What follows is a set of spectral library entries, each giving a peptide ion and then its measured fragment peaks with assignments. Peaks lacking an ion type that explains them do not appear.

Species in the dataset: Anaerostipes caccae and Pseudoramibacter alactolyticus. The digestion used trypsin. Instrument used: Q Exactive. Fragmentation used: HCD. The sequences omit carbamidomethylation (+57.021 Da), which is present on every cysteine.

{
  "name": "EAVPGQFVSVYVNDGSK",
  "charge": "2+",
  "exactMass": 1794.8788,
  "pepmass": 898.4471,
  "mz_values": [129.1020,136.0756,147.1119,173.0915,201.0866,283.1408,291.1676,430.2101,520.2358,529.2783,619.3055,740.3705,748.8763,749.3801,782.3688,881.4383,968.4691,1067.5349,1214.6069,1399.6945,1496.7445],
  "intensity_values": [0.25,0.23,0.14,0.17,0.39,0.39,0.16,0.36,0.26,0.23,0.15,0.16,0.33,0.35,0.47,0.19,1.00,0.35,0.48,0.24,0.41],
  "annotation": ["y1-H2O","immonium Y","y1","a2","b2","internal PGQ","y3","internal PGQF","y5","internal PGQFV","y6","y14-NH3++","y14++","y14++ isotope","y7","y8","y9","y10","y11","y13","y14"]
}
Chance of being right: 99%

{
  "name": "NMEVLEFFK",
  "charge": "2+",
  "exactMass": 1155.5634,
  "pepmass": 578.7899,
  "mz_values": [84.0448,84.0816,86.0970,87.0558,102.0551,104.0534,120.0810,129.1024,130.0864,147.1133,213.1587,215.1406,218.0959,229.0645,243.1339,246.0903,294.1812,375.1341,441.2496,570.2912,683.3762,782.4452],
  "intensity_values": [0.11,0.13,1.00,0.11,0.10,0.23,0.44,0.23,0.10,0.21,0.07,0.07,0.28,0.07,0.09,0.17,0.16,0.14,0.19,0.07,0.24,0.24],
  "annotation": ["immonium E-H2O","immonium K-NH3","immonium L/I","a1","immonium E","immonium M","immonium F","y1-H2O","y1-NH3","y1","internal VL","internal LE-CO","a2","b2-NH3","internal LE","b2","y2","b3","y3","y4","y5","y6"]
}
Chance of being right: 99%

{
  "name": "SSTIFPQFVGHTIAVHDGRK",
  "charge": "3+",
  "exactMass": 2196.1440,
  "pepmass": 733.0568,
  "mz_values": [157.1330,185.1289,187.1437,197.1280,215.1383,226.1174,258.1081,276.1179,360.2369,371.1920,373.1875,389.2029,612.3195,645.3566,711.3880,718.8963,782.4289,822.9421,831.4492,895.5196,904.9744,996.5594,1190.6420,1302.6581],
  "intensity_values": [0.21,0.17,0.17,0.32,0.26,0.21,0.71,0.28,0.30,0.42,0.19,0.24,0.19,0.17,0.15,0.17,0.22,0.17,1.00,0.16,0.50,0.29,0.50,0.18],
  "annotation": ["internal IA-CO","internal IA","internal TI-CO","internal TI-H2O","internal TI","internal PQ","b3-H2O","b3","y3","b4-H2O","internal FPQ","b4","y5","y12++","y6","y13++","y7","y15-NH3++","y15++","y8","y16++","y9","y11","b12"]
}
Chance of being right: 99%

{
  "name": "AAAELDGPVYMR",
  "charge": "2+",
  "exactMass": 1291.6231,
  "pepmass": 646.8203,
  "mz_values": [102.0555,115.0869,136.0760,143.0817,155.0820,173.0922,175.1190,201.0872,214.1188,272.1249,286.1406,306.1607,314.1711,315.1666,343.1624,469.2229,665.3449,722.3666,837.3926,950.4781,1079.5214,1150.5581],
  "intensity_values": [0.09,0.27,0.09,0.64,0.06,0.15,0.16,0.41,0.41,0.12,0.07,0.06,0.19,0.11,0.24,0.19,0.21,1.00,0.79,0.51,0.22,0.13],
  "annotation": ["immonium E","a2","immonium Y","b2","internal GP","internal AE-CO","y1","internal AE","b3","internal AAE","internal LDG","y2","internal AEL","a4","b4","y3","y5","y6","y7","y8","y9","y10"]
}
Chance of being right: 99%

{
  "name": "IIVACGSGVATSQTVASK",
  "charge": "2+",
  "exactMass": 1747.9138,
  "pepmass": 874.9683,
  "mz_values": [185.1643,199.1807,213.1598,227.1757,234.1441,305.1817,326.2440,397.2814,404.2558,444.2304,505.2992,720.3944,821.4395,892.4723,991.5463,1048.5554,1135.5856,1192.6299,1352.6549,1423.6791,1522.7477],
  "intensity_values": [0.28,0.67,0.21,1.00,0.10,0.22,0.51,0.17,0.11,0.10,0.13,0.28,0.36,0.85,0.22,0.67,0.19,0.74,0.55,0.65,0.27],
  "annotation": ["internal IV-CO","a2","internal IV","b2","y2","y3","b3","b4","y4","internal IVAC","y5","y7","y8","y9","y10","y11","y12","y13","y14","y15","y16"]
}
Chance of being right: 99%